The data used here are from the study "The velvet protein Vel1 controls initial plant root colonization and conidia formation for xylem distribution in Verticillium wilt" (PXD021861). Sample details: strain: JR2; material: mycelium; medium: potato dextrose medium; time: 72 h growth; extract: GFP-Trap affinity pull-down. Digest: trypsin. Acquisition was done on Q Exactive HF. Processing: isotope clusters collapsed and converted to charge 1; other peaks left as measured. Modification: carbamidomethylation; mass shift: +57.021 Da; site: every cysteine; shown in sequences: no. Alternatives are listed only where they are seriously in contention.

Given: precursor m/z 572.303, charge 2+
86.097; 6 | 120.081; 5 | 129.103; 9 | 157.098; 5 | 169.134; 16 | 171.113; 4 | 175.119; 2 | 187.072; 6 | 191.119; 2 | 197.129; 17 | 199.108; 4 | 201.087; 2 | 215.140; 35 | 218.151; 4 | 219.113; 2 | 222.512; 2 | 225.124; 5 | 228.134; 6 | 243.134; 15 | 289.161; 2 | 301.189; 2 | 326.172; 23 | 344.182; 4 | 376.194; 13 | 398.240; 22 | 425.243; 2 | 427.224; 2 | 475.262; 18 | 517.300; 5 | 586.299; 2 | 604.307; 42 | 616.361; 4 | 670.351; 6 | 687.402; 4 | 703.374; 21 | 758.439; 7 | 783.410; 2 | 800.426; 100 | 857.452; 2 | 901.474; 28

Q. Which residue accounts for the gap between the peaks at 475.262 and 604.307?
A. The gap is 129.045, which matches glutamate (E), residue mass 129.043.

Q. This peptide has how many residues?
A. Number of residues: 11.

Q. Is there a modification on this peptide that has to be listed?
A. No, none.

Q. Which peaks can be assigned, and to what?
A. 86.10 (imm. L/I), 169.13 (PV-CO internal), 171.11 (TP-CO internal), 175.12 (y1), 197.13 (PV internal), 199.11 (TP internal), 215.14 (a2), 225.12 (b2-H2O), 243.13 (b2), 289.16 (y3), 326.17 (b3-H2O), 344.18 (b3), 376.19 (y4), 475.26 (y5), 586.30 (y6-H2O), 604.31 (y6), 703.37 (y7), 800.43 (y8), 901.47 (y9)

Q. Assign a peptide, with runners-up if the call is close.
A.
  EITPVEVSGGR (firm)